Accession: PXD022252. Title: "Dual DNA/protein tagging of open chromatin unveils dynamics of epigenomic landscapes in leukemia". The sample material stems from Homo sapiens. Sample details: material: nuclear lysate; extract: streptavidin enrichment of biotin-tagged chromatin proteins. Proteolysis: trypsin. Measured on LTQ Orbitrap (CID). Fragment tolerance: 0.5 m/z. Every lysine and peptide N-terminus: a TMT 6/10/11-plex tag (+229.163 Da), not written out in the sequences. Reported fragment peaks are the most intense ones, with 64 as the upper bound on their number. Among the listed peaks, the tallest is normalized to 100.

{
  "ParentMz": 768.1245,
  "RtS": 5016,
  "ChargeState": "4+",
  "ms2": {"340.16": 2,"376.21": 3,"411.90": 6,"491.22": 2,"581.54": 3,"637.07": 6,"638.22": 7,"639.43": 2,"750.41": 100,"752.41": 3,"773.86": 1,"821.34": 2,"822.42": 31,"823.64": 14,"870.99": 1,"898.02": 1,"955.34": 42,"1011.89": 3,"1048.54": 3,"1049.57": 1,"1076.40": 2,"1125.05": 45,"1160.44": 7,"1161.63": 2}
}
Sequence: FNFLAPELPAVSEFSTSETMGHSADR
Match probability: 0.90
PTMs: only the fixed ones
Formula: C133[13C]4H206N33[15N]O44S
Mass error: -2.1 ppm
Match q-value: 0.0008
Measured neutral mass: 3068.469 Da
Ions assigned: 750.41 [y21+++], 955.34 [y18++], 822.42 [b5+], 638.22 [b3+], 1160.44 [y22++], 637.07 [y18+++], 411.90 [b5++], 376.21 [b4++], 1011.89 [y19++], 1048.54 [b7+], 1076.40 [y20++], 491.22 [b2+], 1049.57 [b7+ isotope]